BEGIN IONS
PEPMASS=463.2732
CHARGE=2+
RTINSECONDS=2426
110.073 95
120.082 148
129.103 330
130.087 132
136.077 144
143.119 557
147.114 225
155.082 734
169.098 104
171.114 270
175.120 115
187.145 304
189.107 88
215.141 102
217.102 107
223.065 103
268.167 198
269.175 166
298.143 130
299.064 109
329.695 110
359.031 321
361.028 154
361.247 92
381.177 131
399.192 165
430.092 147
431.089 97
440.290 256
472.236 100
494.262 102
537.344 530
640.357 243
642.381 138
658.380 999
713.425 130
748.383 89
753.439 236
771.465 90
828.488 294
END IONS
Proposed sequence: PGLPAETIK
Confidence: near certain
Modified residues: none
Formula: C42H72N10O13
Explained intensity: 41%
Cleavages seen: 5 of 8
Source protein: Cyclin-dependent kinase 4 (CDK4, P11802)
Residues: 110-118
Neutral mass: 924.532 Da
Residues whose order the peaks leave open: P4-E6, T7-I8
Fragment ions: y6 = 658.380 | b2 = 155.082 | y1-H2O = 129.103 | y8 = 828.488 | y1 = 147.114 | b3 = 268.167 | PAET internal = 399.192 | y1-NH3 = 130.087 | PAE internal = 298.143 | y6^2+ = 329.695 | y3 = 361.247 | y7 = 771.465

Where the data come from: The sample under study is from Homo sapiens. Fragmentation was done with HCD.